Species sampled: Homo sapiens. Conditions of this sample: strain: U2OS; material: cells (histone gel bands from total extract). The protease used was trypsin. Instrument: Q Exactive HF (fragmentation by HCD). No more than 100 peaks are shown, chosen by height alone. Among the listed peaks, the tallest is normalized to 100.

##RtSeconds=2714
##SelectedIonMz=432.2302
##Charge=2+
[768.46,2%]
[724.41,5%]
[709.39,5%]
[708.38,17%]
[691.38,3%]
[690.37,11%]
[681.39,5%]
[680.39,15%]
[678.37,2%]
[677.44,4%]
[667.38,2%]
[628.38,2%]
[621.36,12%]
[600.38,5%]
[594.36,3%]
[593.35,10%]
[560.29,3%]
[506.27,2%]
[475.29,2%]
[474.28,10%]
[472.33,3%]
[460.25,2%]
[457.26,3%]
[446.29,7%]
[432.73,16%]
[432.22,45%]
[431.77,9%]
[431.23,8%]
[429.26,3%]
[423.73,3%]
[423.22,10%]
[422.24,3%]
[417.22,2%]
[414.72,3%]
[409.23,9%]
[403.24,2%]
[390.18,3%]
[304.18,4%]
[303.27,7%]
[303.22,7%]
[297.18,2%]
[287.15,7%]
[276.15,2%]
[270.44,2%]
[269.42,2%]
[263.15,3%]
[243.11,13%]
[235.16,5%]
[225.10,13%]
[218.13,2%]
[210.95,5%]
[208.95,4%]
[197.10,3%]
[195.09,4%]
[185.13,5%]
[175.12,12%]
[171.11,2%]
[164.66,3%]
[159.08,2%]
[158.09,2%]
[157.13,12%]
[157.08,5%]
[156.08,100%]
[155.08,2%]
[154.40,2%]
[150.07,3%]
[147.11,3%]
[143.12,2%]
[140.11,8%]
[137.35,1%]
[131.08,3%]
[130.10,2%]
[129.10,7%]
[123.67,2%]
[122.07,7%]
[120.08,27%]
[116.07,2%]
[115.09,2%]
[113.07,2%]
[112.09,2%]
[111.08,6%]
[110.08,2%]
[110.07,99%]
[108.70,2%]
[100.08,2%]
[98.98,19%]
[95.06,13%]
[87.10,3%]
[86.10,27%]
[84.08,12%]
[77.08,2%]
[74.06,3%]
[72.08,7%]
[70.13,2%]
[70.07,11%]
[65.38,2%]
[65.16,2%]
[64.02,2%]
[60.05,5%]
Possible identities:
- FRGIFSH | strong
Chemical formula: C41H58N12O9 | Share of listed intensity explained: 56% | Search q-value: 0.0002
Marked peaks: 156.08 (y1) | 243.11 (y2) | 390.18 (y3) | 560.29 (y5) | 304.18 (b2) | 474.28 (b4) | 621.36 (b5) | 708.38 (b6) | 225.10 (y2-18) | 287.15 (b2-17) | 457.26 (b4-17) | 690.37 (b6-18) | 446.29 (a4) | 593.35 (a5) | 680.39 (a6) | 423.22 (precursor-18^2) | 143.12 (internal GI-28) | 171.11 (internal GI) | 60.05 (imm(S)) | 86.10 (imm(L/I)) | 110.07 (imm(H)) | 112.09 (imm(R-17)) | 120.08 (imm(F)) | 87.10 (imm(L/I) 13C) | 111.08 (imm(H) 13C) | 157.08 (y1 13C) | 423.73 (precursor-18^2 13C) | 475.29 (b4 13C) | 594.36 (a5 13C) | 681.39 (a6 13C) | 709.39 (b6 13C)